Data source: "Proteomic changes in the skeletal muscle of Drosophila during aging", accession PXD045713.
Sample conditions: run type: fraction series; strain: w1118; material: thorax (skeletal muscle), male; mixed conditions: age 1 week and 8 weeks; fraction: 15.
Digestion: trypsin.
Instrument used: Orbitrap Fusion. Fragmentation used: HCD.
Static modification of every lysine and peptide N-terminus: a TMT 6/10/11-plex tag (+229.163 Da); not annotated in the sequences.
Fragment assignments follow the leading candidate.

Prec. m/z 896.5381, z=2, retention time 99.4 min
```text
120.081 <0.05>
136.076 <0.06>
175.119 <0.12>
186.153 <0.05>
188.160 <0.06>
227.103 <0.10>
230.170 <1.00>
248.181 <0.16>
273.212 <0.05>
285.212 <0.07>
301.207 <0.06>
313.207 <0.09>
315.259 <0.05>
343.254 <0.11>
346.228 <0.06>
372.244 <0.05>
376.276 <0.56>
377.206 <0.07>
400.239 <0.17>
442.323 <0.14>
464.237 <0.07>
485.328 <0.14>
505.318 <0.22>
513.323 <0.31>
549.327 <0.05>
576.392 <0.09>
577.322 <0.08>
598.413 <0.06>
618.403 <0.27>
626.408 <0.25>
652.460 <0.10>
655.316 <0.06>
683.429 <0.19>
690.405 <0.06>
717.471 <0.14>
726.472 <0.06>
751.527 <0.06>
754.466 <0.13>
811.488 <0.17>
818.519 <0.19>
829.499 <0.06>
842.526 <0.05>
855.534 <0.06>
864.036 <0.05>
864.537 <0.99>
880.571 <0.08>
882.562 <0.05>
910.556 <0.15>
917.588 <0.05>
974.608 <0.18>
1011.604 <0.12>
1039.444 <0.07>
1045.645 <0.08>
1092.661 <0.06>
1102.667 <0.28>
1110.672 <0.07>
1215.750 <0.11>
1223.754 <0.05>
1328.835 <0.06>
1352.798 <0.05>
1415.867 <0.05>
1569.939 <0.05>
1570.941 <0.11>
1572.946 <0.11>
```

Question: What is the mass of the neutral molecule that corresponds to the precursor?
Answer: 1791.062 Da [(m/z − 1.00728) × 2].

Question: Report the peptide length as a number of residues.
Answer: 13 residues in total.

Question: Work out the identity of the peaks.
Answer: 376.276 y1 +K; 505.318 y2 +E; 618.403 y3 +L; 717.471 y4 +V; 818.519 y5 +T; 917.588 y6 +V; 974.608 y7 +G; 1045.645 y8 +A; 1102.667 y9 +G; 1215.750 y10 +L; 1328.835 y11 +L; 1415.867 y12 +S; 377.206 b1 +M[+15.9949]; 464.237 b2 +S; 577.322 b3 +L; 690.405 b4 +L; 400.239 b2-CH4SO; 513.323 b3-CH4SO; 626.408 b4-CH4SO; 683.429 b5-CH4SO; 754.466 b6-CH4SO; 811.488 b7-CH4SO; 910.556 b8-CH4SO; 1011.604 b9-CH4SO; 1110.672 b10-CH4SO; 1223.754 b11-CH4SO; 1352.798 b12-CH4SO; 549.327 a3; 864.537 p-CH4SO(2+); 230.170 tag ion

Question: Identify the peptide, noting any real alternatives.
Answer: M[+15.9949]SLLGAGVTVLEK, very high, 99%

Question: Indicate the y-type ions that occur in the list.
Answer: y1, y2, y3, y4, y5, y6, y7, y8, y9, y10, y11 and y12.

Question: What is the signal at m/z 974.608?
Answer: m/z 974.608: y7, the last 7 residues (GVTVLEK), charge 1+.

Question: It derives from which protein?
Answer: ATP-dependent (S)-NAD(P)H-hydrate dehydratase (Naxd, Q9VVW8), residues 186 to 198.

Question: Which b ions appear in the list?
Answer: b1, b2, b3 and b4.